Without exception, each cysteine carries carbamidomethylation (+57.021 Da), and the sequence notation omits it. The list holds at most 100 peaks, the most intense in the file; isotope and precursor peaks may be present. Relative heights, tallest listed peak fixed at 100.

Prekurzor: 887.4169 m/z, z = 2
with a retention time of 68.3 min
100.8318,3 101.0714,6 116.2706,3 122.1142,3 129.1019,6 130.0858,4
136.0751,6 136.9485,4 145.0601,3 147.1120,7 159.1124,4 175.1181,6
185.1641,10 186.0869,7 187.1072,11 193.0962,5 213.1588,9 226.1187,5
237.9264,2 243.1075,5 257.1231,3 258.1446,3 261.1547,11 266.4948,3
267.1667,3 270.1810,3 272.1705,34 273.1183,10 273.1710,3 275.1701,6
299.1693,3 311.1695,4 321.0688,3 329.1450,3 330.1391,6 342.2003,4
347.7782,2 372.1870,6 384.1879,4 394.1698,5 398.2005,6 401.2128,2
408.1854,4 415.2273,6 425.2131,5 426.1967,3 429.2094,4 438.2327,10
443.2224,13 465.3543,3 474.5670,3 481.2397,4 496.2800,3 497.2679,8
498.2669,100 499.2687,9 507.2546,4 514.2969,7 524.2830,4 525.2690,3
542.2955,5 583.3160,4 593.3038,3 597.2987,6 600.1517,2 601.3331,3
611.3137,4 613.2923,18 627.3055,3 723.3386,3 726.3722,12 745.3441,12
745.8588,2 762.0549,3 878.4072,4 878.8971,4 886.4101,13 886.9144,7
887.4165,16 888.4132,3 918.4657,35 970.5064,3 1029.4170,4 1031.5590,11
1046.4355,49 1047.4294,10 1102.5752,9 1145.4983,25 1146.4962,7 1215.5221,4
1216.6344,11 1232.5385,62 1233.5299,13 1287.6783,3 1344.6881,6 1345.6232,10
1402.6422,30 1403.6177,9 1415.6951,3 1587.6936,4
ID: VSGQGLSVCCIDPEPR (0.99)
Modified residues: only the fixed ones
Molecular formula: C72H120N22O26S2
Calculated monoisotopic mass: 1772.8186 Da
Mass error: +0.4 ppm
Share of listed intensity explained: 59%
Bond coverage: 12 of 15
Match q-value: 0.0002
Protein: lycopene beta-cyclase (AXG93_517s1030, A0A176VI81)
Protein positions: 131-146
Stretches of unproven order: V1-S2, G3-Q4
Interpreted peaks: 101.07 [imm(Q)], 145.06 [int SG], 159.11 [a2], 175.12 [y1], 186.09 [int GQ], 187.11 [b2], 226.12 [b3-18], 243.11 [int GQG], 258.14 [int GLS], 272.17 [y2], 273.12 [int SGQ], 273.17 [y2 13C], 299.17 [int QGL], 321.07 [int CC], 330.14 [int SGQG], 372.19 [b4], 384.19 [y3-17], 401.21 [y3], 429.21 [b5], 481.24 [y4-17], 498.27 [y4], 499.27 [y4 13C], 514.30 [a6], 524.28 [b6-18], 525.27 [b6-17], 542.30 [b6], 611.31 [b7-18], 613.29 [y5], 726.37 [y6], 878.41 [precursor-18^2], 878.90 [precursor-17^2], 887.42 [precursor^2], 1029.42 [y8-17], 1046.44 [y8], 1145.50 [y9], 1146.50 [y9 13C], 1215.52 [y10-17], 1232.54 [y10], 1345.62 [y11], 1402.64 [y12]

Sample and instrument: The sample was prepared from Marchantia polymorpha. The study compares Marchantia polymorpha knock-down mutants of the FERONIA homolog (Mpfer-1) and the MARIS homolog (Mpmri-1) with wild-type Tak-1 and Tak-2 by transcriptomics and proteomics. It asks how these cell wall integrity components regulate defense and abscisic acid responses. Experimental condition: run type: fraction series; material: thallus with rhizoids; pooled conditions: Tak-1, Tak-2, Mpfer-1, Mpmri-1; extract: strong cation exchange fractionation; fraction: SCX fraction 5. Enzyme used for proteolysis: trypsin. Instrument used: Q Exactive Plus. Fragmentation used: HCD.